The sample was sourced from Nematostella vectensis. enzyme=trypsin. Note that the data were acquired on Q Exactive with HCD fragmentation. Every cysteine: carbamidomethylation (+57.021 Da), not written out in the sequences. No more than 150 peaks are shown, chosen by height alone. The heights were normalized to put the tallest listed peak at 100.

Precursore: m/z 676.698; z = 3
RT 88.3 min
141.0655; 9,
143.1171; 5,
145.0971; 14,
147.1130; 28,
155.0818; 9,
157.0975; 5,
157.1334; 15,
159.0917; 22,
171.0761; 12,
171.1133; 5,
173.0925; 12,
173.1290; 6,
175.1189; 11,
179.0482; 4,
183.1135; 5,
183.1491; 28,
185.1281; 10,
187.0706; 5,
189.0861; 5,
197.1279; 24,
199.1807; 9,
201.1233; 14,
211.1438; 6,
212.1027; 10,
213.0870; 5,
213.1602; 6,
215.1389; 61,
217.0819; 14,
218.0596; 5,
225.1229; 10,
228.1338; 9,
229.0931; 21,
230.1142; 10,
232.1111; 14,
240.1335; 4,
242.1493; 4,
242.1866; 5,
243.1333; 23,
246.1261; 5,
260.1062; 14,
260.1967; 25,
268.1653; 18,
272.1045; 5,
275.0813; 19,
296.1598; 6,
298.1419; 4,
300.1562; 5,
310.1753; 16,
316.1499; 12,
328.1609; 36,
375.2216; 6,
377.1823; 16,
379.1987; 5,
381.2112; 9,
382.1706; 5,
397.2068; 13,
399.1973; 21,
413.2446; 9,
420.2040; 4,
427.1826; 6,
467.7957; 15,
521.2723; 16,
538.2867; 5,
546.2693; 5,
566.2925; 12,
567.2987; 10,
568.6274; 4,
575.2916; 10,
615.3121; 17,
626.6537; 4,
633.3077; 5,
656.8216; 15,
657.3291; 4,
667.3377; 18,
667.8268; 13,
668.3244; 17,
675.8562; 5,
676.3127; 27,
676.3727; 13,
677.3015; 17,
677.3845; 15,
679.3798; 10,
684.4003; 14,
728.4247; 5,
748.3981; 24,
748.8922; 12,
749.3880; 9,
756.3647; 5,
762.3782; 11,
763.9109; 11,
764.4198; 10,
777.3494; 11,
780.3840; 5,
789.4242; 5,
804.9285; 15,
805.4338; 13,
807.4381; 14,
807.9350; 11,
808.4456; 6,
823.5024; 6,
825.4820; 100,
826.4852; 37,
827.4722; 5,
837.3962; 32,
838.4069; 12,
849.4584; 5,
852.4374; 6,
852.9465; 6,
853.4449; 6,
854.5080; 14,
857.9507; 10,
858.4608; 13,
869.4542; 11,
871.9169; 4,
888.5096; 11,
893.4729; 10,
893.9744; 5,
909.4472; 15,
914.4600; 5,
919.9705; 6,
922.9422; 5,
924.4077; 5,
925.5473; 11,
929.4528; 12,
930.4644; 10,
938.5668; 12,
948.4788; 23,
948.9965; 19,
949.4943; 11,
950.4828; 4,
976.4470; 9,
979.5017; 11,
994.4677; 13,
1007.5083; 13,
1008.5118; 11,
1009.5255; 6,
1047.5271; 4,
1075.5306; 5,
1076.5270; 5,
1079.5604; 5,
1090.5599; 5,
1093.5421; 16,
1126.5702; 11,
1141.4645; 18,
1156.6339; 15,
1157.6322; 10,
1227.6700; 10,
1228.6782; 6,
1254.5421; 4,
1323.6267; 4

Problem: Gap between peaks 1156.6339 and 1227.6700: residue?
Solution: Gap 71.0361: alanine (A), residue mass 71.0371.

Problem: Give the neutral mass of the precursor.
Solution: Applying (m/z − 1.00728) × 3 yields 2027.072 Da.

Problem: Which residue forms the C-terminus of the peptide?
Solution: Lysine [K].

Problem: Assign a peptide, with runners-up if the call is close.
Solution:
1. ELATSGELASMLPPKQDLK (90%)

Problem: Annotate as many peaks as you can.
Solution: 147.11 y1+, 215.14 a2+, 225.12 b2-H2O+, 242.19 y2-H2O+, 243.13 b2+, 260.20 y2+, 296.16 b3-H2O+, 300.16 int GEL, 375.22 y3+, 397.21 b4-H2O+, 413.24 y7++, 566.29 int PPKQD, 679.38 int PPKQDL, 728.42 y6+, 763.91 y14++, 807.44 y15++, 807.94 y15++ 13C, 825.48 y7+, 826.49 y7+ 13C, 857.95 y16++, 893.47 y17++, 893.97 y17++ 13C, 938.57 y8+, 1156.63 y10+, 1157.63 y10+ 13C, 1227.67 y11+, 1228.68 y11+ 13C
Likely also present: TDEGLGFNVMGGR, charge 2, m/z 676.82; its peaks: 175.12 y1+, 217.08 b2+, 420.20 y4+, 633.31 y6+, 780.38 y7+, 837.40 y8+, 950.48 y9+, 1007.51 y10+